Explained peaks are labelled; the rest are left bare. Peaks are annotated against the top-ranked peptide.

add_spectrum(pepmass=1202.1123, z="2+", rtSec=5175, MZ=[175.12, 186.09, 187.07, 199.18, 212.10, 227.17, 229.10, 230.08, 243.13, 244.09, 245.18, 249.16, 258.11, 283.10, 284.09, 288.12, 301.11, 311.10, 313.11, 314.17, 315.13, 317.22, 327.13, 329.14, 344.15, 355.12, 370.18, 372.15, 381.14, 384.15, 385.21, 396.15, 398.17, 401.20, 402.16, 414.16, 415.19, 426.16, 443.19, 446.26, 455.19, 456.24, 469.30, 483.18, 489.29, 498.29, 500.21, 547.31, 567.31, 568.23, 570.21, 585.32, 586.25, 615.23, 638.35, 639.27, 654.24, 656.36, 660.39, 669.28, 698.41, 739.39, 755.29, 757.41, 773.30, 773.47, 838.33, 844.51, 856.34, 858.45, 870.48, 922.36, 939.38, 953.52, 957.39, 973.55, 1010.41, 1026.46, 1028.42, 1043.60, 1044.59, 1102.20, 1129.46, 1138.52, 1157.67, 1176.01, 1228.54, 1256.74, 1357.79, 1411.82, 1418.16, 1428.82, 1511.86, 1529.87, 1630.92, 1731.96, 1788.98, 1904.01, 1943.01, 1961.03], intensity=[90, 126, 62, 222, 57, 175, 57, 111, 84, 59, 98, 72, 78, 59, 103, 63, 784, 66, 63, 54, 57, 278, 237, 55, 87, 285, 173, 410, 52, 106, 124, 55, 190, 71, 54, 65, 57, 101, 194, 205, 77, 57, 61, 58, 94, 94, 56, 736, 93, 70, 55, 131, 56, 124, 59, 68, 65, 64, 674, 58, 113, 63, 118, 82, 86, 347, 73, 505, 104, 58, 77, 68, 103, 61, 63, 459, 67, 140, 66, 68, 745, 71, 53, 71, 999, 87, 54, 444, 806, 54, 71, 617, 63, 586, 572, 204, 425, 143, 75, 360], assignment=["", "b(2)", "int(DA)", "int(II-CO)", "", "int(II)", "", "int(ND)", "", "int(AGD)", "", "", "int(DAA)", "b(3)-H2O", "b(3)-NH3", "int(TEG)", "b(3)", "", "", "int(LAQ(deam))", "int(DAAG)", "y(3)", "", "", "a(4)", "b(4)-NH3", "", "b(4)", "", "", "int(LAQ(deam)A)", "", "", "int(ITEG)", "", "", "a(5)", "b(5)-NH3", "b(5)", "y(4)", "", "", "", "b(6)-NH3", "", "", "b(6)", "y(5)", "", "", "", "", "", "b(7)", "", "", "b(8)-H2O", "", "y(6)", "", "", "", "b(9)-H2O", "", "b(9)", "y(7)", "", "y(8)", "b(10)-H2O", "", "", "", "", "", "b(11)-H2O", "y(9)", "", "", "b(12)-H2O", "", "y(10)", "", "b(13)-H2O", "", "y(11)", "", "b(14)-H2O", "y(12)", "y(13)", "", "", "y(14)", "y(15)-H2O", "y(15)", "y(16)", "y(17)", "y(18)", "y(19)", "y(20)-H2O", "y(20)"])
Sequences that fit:
* ANDAAGDGTTTATVLAQ(deam)AIITEGLK - 0.99
PTMs: deamidation on Q17 | Calculated mass: 2402.2177 Da | Precursor error: -3.2 ppm | Explained intensity: 77% | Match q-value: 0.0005 | Neutral mass: 2402.210 Da

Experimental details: Protease used: trypsin. Instrument: Orbitrap Fusion Lumos, HCD.